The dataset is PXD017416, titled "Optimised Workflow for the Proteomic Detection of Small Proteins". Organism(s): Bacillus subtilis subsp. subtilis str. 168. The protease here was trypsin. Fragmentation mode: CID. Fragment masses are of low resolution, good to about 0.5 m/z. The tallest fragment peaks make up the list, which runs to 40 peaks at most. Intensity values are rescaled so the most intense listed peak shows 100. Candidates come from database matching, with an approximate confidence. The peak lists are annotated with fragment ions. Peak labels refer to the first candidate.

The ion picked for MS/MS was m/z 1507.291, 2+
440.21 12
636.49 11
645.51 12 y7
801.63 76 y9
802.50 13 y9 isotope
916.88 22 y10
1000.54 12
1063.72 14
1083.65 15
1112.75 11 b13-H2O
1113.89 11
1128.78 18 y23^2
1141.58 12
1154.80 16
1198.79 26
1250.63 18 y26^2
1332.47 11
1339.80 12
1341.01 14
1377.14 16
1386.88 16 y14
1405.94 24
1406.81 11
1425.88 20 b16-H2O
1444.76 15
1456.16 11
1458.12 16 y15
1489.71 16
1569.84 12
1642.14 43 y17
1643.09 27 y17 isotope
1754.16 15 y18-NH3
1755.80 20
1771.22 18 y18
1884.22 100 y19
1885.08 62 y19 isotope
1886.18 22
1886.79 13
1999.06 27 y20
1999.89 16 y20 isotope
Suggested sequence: SVIASGGVSSVADLEALARNEADGVSGAIIGK (very likely, 90%)
Share of listed intensity explained: 62% | Cleavages seen: 11 of 31 | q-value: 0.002 | Species: Bacillus subtilis | Observed mass: 3012.567 Da